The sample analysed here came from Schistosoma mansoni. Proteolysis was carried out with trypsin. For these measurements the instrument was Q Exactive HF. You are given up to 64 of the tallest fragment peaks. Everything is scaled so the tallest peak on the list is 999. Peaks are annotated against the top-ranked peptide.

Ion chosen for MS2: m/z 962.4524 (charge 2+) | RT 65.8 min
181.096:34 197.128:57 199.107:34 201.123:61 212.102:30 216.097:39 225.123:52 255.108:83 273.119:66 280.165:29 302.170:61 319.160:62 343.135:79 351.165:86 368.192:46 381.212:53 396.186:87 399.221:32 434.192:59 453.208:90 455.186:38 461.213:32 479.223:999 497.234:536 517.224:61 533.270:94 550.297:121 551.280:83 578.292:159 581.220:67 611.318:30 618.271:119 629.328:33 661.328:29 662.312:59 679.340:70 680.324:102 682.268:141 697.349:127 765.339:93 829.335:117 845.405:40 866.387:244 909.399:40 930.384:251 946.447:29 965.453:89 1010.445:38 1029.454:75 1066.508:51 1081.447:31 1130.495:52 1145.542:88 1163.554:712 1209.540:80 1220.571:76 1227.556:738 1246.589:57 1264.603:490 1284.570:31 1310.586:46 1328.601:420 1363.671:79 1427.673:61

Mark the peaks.
y3 +GDK at 319.160, y5 +M(ox)D at 581.220, y6 +T at 682.268, y7 +F at 829.335, y8 +T at 930.384, y9 +V at 1029.454, y10 +T at 1130.495, y11 +P at 1227.556, y12 +T at 1328.601, y13 +V at 1427.673, b2 +(pyro)-QI at 225.123, b4 +GN at 396.186, b5 +T at 497.234, b7 +VT at 697.349, y5-CH4SO at 517.224, y6-CH4SO at 618.271, y7-CH4SO at 765.339, y8-CH4SO at 866.387, y9-CH4SO at 965.453, y10-CH4SO at 1066.508, y11-CH4SO at 1163.554, y11-H2O at 1209.540, y12-CH4SO at 1264.603, y12-H2O at 1310.586, y13-CH4SO at 1363.671, b5-H2O at 479.223, b6-H2O at 578.292, b7-H2O at 679.340, b7-NH3 at 680.324, a2 at 197.128, a4 at 368.192, internal TP-H2O at 181.096, internal TP at 199.107, internal TV at 201.123, internal NT at 216.097, internal GNT-H2O at 255.108, internal GNT at 273.119, internal TVT at 302.170, internal TVTP at 399.221

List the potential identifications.
(pyro)-QIGNTVTPTVTFTM(ox)DGDK - 99%

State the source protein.
14 kDa fatty acid-binding protein (P29498), residues 31 to 48.